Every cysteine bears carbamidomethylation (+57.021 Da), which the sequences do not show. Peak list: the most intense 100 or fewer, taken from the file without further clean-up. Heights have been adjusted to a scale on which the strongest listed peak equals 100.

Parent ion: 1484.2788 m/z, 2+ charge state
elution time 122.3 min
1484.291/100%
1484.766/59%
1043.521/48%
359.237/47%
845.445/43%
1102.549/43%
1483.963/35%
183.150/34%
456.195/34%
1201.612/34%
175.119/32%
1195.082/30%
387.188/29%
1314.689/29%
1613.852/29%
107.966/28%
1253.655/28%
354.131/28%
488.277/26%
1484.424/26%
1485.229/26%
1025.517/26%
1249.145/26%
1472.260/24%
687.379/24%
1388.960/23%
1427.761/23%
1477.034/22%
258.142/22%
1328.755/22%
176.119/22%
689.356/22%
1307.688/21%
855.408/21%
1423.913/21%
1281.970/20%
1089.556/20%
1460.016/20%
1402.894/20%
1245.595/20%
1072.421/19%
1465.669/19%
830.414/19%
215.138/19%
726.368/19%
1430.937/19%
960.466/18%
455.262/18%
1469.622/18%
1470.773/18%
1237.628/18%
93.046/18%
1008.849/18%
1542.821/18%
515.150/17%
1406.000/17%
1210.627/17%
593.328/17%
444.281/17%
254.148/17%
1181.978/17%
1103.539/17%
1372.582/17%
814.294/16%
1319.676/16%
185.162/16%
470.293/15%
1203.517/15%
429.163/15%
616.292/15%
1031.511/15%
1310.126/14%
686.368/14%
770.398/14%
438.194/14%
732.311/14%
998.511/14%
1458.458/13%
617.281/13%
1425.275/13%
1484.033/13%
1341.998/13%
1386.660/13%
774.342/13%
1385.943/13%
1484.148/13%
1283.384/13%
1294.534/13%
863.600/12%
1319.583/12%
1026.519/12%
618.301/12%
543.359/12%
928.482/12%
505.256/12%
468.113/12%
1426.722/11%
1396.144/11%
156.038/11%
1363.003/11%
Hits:
  IVGVTTDELDPITADIIVAADGVNSELAR - 0.99
Modifications: none
Matched intensity: 28%
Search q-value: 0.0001
Source protein: Flavin-dependent dehydrogenase (ydiS, I3R859)
Protein positions: 149-177
Organism: Haloferax mediterranei
Neutral mass: 2966.543 Da
Residues whose order the peaks leave open: I1-T5, T6-D7, E8-L9, P11-I12, G22-V23, N24-S25, L27-A28
Peaks accounted for: 175.119 y1; 185.162 a2; 258.142 internal-GVT; 359.237 y3; 470.293 b5; 488.277 y4; 686.368 b7; 689.356 y6; 770.398 y7-H2O; 845.445 y8; 928.482 b9; 960.466 y9; 1025.517 b10-H2O; 1026.519 b10-H2O isotope; 1031.511 y10; 1043.521 b10; 1102.549 y11; 1201.612 y12; 1253.655 b12; 1314.689 y13; 1427.761 y14; 1542.821 y15; 1613.852 y16

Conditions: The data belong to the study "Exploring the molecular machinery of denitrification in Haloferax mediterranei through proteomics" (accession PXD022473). Sample source (organism): Haloferax mediterranei ATCC 33500. The digesting enzyme was trypsin. Precursors were fragmented using CID.